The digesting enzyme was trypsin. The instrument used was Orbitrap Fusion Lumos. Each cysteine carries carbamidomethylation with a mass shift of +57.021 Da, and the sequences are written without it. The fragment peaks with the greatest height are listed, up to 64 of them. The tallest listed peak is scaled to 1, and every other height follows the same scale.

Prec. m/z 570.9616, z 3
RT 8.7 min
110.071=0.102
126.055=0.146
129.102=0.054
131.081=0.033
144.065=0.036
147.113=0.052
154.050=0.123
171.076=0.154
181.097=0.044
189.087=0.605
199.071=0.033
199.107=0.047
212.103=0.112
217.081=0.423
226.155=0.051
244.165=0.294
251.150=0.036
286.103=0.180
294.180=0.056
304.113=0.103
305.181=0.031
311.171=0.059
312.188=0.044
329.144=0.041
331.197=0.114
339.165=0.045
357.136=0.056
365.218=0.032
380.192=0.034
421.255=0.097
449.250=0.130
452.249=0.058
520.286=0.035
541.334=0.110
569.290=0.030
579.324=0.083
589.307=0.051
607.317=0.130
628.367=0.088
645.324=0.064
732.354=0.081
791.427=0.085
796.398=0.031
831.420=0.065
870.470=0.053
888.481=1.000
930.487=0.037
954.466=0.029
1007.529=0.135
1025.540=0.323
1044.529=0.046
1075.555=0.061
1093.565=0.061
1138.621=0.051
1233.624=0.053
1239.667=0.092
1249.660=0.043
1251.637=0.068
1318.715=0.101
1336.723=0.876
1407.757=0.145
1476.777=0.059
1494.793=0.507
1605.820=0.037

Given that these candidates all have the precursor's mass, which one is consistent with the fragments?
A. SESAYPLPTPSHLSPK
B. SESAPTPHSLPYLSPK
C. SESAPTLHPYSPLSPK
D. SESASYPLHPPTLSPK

Best fit: C
Per candidate, the matched b and y ions number 8 for A, 10 for B, 15 for C and 8 for D.

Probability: 0.99
Ions assigned:
| m/z | ion |
|---|---|
| 147.113 | y1 |
| 244.165 | y2 |
| 331.197 | y3 |
| 541.334 | y5 |
| 628.367 | y6 |
| 791.427 | y7 |
| 888.481 | y8 |
| 1025.540 | y9 |
| 1138.621 | y10 |
| 1239.667 | y11 |
| 1336.723 | y12 |
| 1407.757 | y13 |
| 1494.793 | y14 |
| 217.081 | b2 |
| 304.113 | b3 |
| 129.102 | y1-18 |
| 226.155 | y2-18 |
| 870.470 | y8-18 |
| 1007.529 | y9-18 |
| 1318.715 | y12-18 |
| 1476.777 | y14-18 |
| 1605.820 | y15-18 |
| 199.071 | b2-18 |
| 286.103 | b3-18 |
| 357.136 | b4-18 |
| 189.087 | a2 |
| 181.097 | PT-18 internal |
| 199.107 | PT internal |
| 251.150 | LH internal |
| 449.250 | PTLH internal |
| 645.324 | PYSPLS internal |
| 110.071 | imm(H) |